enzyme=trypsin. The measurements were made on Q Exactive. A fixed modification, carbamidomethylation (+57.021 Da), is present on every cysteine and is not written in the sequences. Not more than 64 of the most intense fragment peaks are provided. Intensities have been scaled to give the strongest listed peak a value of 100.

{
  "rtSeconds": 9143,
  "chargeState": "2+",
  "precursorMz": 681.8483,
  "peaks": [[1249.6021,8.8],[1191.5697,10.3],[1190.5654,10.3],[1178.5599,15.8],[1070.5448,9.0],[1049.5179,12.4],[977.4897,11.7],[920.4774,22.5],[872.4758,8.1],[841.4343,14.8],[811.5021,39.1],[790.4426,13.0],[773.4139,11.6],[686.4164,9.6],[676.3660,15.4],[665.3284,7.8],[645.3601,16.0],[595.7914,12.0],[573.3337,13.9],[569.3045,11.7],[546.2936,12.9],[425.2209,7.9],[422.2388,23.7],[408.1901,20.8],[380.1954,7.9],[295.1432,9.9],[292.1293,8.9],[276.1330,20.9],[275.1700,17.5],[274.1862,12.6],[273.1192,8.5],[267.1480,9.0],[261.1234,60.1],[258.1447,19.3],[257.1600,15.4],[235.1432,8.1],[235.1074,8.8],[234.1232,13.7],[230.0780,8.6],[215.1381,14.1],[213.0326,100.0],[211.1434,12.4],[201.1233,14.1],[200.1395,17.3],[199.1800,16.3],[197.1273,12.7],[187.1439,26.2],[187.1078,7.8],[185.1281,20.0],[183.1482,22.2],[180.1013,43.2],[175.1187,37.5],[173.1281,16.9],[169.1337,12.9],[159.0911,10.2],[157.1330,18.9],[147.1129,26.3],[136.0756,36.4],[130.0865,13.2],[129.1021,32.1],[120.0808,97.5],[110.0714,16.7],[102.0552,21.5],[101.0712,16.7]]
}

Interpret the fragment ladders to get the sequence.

The precursor appears at m/z 681.8483 with charge 2+; its neutral mass is 1361.682 Da.

y ions read from the C-terminal end; the starting point is water plus a proton (19.018):
y1 175.1187: +156.1009 = R
y? 546.2936: +371.1749 = a gap of unknown composition
y? 645.3601: +99.0665 = V
y? 773.4139: +128.0538 = Q
y? 920.4774: +147.0635 = F
y? 1049.5179: +129.0405 = E
y? 1178.5599: +129.0420 = E
y? 1249.6021: +71.0422 = A
Gap from the last y ion to MH+: 113.09 = L/I

Together the steps give LAEEFQV{371.1749}R, with each open stretch written as its mass. Any L could be I.

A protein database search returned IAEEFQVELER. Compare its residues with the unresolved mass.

ELE accounts for the 371.1749 gap (calc. 371.169).
Whole peptide: calculated 1361.683 Da, measured 1361.682.

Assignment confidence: very high
Peaks accounted for: 101.0712: immonium Q; 102.0552: immonium E; 120.0808: immonium F; 157.1330: a2; 175.1187: y1; 185.1281: b2; 546.2936: y4; 645.3601: y5; 773.4139: y6; 920.4774: y7; 1049.5179: y8; 1178.5599: y9; 1249.6021: y10